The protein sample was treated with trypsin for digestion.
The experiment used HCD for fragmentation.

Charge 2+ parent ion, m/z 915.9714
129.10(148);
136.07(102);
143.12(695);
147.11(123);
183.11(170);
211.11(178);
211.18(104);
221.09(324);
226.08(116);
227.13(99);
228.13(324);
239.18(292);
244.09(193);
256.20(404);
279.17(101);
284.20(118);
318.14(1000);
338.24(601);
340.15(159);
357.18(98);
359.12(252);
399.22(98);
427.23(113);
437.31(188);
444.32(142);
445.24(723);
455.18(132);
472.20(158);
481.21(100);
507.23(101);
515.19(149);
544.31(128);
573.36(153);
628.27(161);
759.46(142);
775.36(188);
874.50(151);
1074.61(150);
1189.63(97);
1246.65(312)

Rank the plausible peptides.
1. LNEDLGDSLDSVEALLK, probability 99%

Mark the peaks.
147.11 -> y1 +K | 444.32 -> y4 +ALL | 573.36 -> y5 +E | 759.46 -> y7 +SV | 1074.61 -> y10 +SLD | 1189.63 -> y11 +D | 1246.65 -> y12 +G | 228.13 -> b2 +LN | 357.18 -> b3 +E | 472.20 -> b4 +D | 129.10 -> y1-H2O | 211.11 -> b2-NH3 | 340.15 -> b3-NH3 | 455.18 -> b4-NH3 | 359.12 -> int(NED)

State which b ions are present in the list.
b2, b3 and b4.

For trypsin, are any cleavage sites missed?
No site was missed.